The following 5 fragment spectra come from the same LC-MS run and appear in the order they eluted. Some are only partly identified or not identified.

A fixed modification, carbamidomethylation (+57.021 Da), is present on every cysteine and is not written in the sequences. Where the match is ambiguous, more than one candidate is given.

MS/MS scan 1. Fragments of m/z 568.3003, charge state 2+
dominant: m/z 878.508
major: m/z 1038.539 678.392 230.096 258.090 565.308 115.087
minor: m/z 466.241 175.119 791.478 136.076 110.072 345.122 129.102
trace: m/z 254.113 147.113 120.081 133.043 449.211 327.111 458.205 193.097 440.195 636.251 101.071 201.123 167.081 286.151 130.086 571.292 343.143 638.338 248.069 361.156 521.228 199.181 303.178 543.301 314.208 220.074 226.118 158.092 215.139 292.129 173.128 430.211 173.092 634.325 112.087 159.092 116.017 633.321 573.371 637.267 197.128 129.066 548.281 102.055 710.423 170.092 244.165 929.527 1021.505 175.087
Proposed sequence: PCSLLVYQR
Estimated probability: 99%
Annotated peaks: [(101.07, "imm(Q)"), (112.09, "imm(R-NH3)"), (133.04, "imm(C(cam))"), (136.08, "imm(Y)"), (158.09, "y1-NH3"), (173.13, "internal-SL-CO"), (175.12, "y1"), (201.12, "internal-SL"), (220.07, "internal-CS-CO"), (230.10, "a2"), (248.07, "internal-CS"), (258.09, "b2"), (286.15, "y2-NH3"), (292.13, "internal-YQ"), (303.18, "y2"), (314.21, "internal-SLL"), (327.11, "b3-H2O"), (343.14, "internal-CSL-H2O"), (345.12, "b3"), (361.16, "internal-CSL"), (430.21, "a4"), (440.20, "b4-H2O"), (449.21, "y3-NH3"), (458.21, "b4"), (466.24, "y3"), (548.28, "y4-NH3"), (565.31, "y4"), (571.29, "b5"), (678.39, "y5"), (791.48, "y6"), (878.51, "y7"), (1021.51, "y8-NH3"), (1038.54, "y8")]

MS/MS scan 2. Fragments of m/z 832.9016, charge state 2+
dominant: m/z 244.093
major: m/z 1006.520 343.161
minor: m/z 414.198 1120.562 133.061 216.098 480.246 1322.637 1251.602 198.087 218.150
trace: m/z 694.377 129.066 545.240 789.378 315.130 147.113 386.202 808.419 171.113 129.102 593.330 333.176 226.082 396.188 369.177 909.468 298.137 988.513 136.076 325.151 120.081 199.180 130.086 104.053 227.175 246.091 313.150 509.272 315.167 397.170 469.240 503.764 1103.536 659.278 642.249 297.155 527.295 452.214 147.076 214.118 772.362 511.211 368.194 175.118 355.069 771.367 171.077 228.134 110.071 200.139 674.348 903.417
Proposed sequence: N(deam)QVAMNPTNTIFDAK
Estimated probability: 60%
Close rivals: NQ(deam)VAMNPTNTIFDAK (prob. 35%)
The fragments leave the site open.
Annotated peaks for the first candidate: [(104.05, "imm(M)"), (120.08, "imm(F)"), (129.10, "y1-H2O"), (130.09, "y1-NH3"), (147.11, "y1"), (171.11, "internal-VA"), (200.14, "y2-H2O"), (216.10, "a2"), (218.15, "y2"), (226.08, "b2-H2O"), (228.13, "internal-QV"), (244.09, "b2"), (246.09, "internal-MN"), (313.15, "internal-NPT"), (315.17, "a3"), (325.15, "b3-H2O"), (333.18, "y3"), (343.16, "b3"), (386.20, "a4"), (396.19, "b4-H2O"), (397.17, "b4-NH3"), (414.20, "b4"), (480.25, "y4"), (503.76, "y9++"), (545.24, "b5"), (593.33, "y5"), (642.25, "b6-NH3"), (659.28, "b6"), (674.35, "internal-PTNTIF"), (694.38, "y6"), (808.42, "y7"), (909.47, "y8"), (988.51, "y9-H2O"), (1006.52, "y9"), (1103.54, "y10-NH3"), (1120.56, "y10"), (1251.60, "y11"), (1322.64, "y12")]

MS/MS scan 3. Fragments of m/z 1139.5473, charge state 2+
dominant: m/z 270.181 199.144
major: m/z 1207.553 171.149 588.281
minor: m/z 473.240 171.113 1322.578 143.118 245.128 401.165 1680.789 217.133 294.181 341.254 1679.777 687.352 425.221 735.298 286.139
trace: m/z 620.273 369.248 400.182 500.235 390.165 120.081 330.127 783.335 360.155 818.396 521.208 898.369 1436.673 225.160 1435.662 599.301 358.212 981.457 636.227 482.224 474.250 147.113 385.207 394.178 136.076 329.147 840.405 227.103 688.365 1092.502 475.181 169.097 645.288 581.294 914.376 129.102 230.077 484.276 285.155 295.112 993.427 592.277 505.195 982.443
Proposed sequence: VVAVN(deam)DPFIDPEYMVYMFK
Estimated probability: 99%
Annotated peaks: [(120.08, "imm(F)"), (129.10, "y1-H2O"), (136.08, "imm(Y)"), (143.12, "internal-VA-CO"), (147.11, "y1"), (171.11, "internal-VA"), (171.15, "a2"), (199.14, "b2"), (217.13, "internal-PF-CO"), (227.10, "internal-PE"), (245.13, "internal-PF"), (270.18, "b3"), (286.14, "internal-AVN(deam)"), (294.18, "y2"), (295.11, "internal-YM"), (330.13, "internal-VN(deam)D"), (341.25, "a4"), (358.21, "internal-PFI"), (360.16, "internal-DPF"), (369.25, "b4"), (385.21, "internal-VAVN(deam)"), (390.17, "internal-PEY"), (394.18, "internal-YMV"), (401.17, "internal-AVN(deam)D"), (425.22, "y3"), (473.24, "internal-DPFI"), (475.18, "internal-N(deam)DPF"), (484.28, "b5"), (505.20, "internal-DPEY"), (521.21, "internal-PEYM"), (581.29, "b6-H2O"), (588.28, "y4"), (599.30, "b6"), (620.27, "internal-PEYMV"), (687.35, "y5"), (783.34, "internal-PEYMVY"), (818.40, "y6"), (981.46, "y7"), (1207.55, "y9"), (1322.58, "y10"), (1435.66, "y11"), (1436.67, "y11 iso1"), (1679.78, "y13"), (1680.79, "y13 iso1")]

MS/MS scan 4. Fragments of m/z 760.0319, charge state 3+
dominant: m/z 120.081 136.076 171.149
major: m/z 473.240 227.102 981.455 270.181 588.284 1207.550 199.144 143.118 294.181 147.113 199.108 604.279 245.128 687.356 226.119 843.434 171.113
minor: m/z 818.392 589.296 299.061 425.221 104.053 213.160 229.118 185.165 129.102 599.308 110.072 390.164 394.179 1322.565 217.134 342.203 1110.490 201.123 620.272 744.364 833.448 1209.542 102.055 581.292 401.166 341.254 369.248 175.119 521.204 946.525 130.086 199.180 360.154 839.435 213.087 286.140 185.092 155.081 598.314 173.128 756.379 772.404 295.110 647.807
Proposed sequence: VVAVN(deam)DPFIDPEYMVYMFK
Estimated probability: 99%
Annotated peaks: [(102.06, "imm(E)"), (104.05, "imm(M)"), (120.08, "imm(F)"), (129.10, "y1-H2O"), (130.09, "y1-NH3"), (136.08, "imm(Y)"), (143.12, "internal-VA-CO"), (147.11, "y1"), (171.11, "internal-VA"), (171.15, "a2"), (185.09, "internal-DP-CO"), (199.11, "internal-PE-CO"), (199.14, "b2"), (201.12, "internal-ID-CO"), (213.09, "internal-DP"), (217.13, "internal-PF-CO"), (227.10, "internal-PE"), (229.12, "internal-ID"), (245.13, "internal-PF"), (270.18, "b3"), (286.14, "internal-AVN(deam)"), (294.18, "y2"), (295.11, "internal-YM"), (341.25, "a4"), (360.15, "internal-DPF"), (369.25, "b4"), (390.16, "internal-PEY"), (394.18, "internal-YMV"), (401.17, "internal-AVN(deam)D"), (425.22, "y3"), (473.24, "internal-DPFI"), (521.20, "internal-PEYM"), (581.29, "b6-H2O"), (588.28, "y4"), (599.31, "b6"), (604.28, "y9++"), (620.27, "internal-PEYMV"), (687.36, "y5"), (818.39, "y6"), (981.46, "y7"), (1110.49, "y8"), (1207.55, "y9"), (1322.57, "y10")]

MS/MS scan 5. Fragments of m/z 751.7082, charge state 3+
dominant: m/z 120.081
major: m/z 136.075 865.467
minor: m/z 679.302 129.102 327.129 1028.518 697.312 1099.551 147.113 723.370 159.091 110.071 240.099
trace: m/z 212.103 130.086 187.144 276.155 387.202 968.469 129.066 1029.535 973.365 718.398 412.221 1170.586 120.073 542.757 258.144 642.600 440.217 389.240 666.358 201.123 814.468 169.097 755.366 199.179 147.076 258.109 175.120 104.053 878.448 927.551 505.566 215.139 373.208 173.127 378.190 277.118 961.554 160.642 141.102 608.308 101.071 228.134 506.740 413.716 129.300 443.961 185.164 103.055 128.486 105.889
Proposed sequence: EQPDNIPAFAAAYFESLLEK
Estimated probability: 99%
Annotated peaks: [(101.07, "imm(Q)"), (120.08, "imm(F)"), (129.10, "y1-H2O"), (130.09, "y1-NH3"), (136.08, "imm(Y)"), (141.10, "internal-PA-CO"), (147.11, "y1"), (169.10, "internal-PA"), (173.13, "internal-SL-CO"), (201.12, "internal-SL"), (228.13, "internal-NI"), (240.10, "b2-H2O"), (258.11, "b2"), (258.14, "y2-H2O"), (276.16, "y2"), (277.12, "internal-FE"), (327.13, "internal-PDN"), (387.20, "internal-PAFA"), (389.24, "y3"), (440.22, "internal-PDNI"), (679.30, "b6-H2O"), (697.31, "b6"), (718.40, "y6"), (865.47, "y7"), (1028.52, "y8"), (1099.55, "y9"), (1170.59, "y10")]

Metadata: The biological source of the sample is Homo sapiens. The proteins underwent trypsin digestion. The technique used to fragment the peptides was HCD.